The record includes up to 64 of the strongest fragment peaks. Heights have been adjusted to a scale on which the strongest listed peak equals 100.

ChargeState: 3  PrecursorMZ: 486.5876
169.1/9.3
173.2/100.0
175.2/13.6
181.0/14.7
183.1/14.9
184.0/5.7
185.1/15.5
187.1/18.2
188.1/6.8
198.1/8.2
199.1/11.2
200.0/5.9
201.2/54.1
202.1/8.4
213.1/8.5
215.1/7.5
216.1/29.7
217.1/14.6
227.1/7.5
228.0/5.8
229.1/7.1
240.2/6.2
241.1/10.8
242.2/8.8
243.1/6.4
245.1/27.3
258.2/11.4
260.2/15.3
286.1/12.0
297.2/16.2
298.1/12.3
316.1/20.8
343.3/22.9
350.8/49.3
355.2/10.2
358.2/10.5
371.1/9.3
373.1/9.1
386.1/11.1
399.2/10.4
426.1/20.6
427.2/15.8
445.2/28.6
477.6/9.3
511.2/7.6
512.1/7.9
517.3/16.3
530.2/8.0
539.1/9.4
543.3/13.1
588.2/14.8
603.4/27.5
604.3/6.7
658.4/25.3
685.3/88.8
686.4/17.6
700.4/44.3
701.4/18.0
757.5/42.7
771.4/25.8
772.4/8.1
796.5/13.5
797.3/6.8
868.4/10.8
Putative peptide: SLDEISQPAQELK, probable; alternatively GEAPFAQRIDPTR, outside chance
The fragments do not clearly separate these candidates.
Mods: none
Formula: C62H104N16O24
Explained intensity: 35%
Neutral mass: 1456.741 Da
Order taken from the database: S1-L2, I5-Q7, Q10-E11, L12-K13
Identified fragments (first sequence):
ion	m/z
a2	173.2
b2-H2O	183.1
b2	201.2
y2	260.2
b3	316.1
y6 2+	343.3
b4	445.2
y4	517.3
y5	588.2
y6	685.3
y6 M+1	686.4

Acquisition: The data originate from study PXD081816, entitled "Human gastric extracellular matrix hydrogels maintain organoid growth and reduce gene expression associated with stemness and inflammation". Material from Homo sapiens was analysed. The sample: clinical group: normal; extract: chloroform/methanol precipitated protein, tryptic digest. Protein digestion was performed with trypsin. Data acquired on Orbitrap Eclipse. Fragment m/z values are accurate only to about 0.5.